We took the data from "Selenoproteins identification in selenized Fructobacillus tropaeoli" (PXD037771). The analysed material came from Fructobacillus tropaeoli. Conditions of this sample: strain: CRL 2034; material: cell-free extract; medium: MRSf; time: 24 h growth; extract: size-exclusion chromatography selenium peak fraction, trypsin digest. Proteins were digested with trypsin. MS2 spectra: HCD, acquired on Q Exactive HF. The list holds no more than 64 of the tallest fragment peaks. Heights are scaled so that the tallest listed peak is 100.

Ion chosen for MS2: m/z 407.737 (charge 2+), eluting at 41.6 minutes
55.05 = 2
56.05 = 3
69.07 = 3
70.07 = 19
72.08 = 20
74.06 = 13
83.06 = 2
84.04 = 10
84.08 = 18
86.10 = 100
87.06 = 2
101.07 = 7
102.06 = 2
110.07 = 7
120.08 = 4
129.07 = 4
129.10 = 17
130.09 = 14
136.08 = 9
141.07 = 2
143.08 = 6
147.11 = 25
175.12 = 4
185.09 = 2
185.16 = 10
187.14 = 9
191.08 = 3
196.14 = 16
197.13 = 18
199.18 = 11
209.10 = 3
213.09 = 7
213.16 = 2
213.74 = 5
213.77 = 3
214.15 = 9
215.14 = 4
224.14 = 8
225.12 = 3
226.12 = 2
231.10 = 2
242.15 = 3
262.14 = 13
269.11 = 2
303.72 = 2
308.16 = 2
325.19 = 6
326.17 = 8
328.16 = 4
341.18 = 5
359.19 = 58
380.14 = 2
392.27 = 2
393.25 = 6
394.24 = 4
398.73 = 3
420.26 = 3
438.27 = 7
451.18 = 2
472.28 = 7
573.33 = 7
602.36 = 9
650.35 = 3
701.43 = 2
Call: QLTLPDK (high, 99%)
Modifications: none
Intensity explained: 71%
Bond coverage: 5 of 6
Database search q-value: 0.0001
Protein: GTPase HflX (hflX, A0A3F3H2F8)
Marked peaks: 70.07 = Imm-P | 74.06 = Imm-T | 84.04 = Imm-Q-NH3 | 84.08 = Imm-K-NH3 | 86.10 = Imm-L/I | 101.07 = a1 | 129.10 = y1-H2O | 130.09 = y1-NH3 | 147.11 = y1 | 185.09 = int PD-CO | 187.14 = int LT-CO | 197.13 = int LT-H2O | 213.09 = int PD | 214.15 = a2 | 215.14 = int LT | 224.14 = b2-H2O | 225.12 = b2-NH3 | 242.15 = b2 | 262.14 = y2 | 325.19 = b3-H2O | 326.17 = b3-NH3 | 341.18 = y3-H2O | 359.19 = y3 | 398.73 = prec-H2O^2 | 438.27 = b4-H2O | 472.28 = y4 | 573.33 = y5 | 650.35 = b6-H2O